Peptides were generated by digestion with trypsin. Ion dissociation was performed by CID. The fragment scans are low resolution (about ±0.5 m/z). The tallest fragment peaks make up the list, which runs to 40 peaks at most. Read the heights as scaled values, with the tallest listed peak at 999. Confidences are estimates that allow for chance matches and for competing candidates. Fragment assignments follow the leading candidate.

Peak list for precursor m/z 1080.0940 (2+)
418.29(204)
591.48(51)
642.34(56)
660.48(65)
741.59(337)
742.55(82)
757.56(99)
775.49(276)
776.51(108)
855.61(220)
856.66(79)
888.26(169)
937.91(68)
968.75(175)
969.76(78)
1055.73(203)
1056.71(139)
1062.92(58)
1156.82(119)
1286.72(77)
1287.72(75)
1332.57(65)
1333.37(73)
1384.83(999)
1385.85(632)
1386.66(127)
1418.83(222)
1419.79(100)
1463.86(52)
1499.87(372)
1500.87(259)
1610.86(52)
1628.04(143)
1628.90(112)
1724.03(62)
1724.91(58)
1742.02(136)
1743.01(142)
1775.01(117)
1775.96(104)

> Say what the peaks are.
ion	m/z
y4	418.29
y7	741.59
y8	855.61
y9	968.75
y10	1055.73
y11	1156.82
y13	1384.83
y14	1499.87
y15	1628.04
y16	1775.01
y16²⁺	888.26
y17²⁺	937.91
b6	660.48
b7	775.49
b13	1418.83
b16	1742.02
b6-H2O	642.34
b7-H2O	757.56
b12-H2O	1286.72
b16-H2O	1724.03
y7 M+1	742.55
b7 M+1	776.51
y8 M+1	856.66
y9 M+1	969.76
y10 M+1	1056.71
y13 M+1	1385.85
b13 M+1	1419.79
y14 M+1	1500.87
b16 M+1	1743.01
y16 M+1	1775.96

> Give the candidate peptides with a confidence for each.
IATVFQDPMTSLNPIITIGK [almost certain, 99%]

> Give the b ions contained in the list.
b6, b7, b13 and b16.

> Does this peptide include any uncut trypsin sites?
No.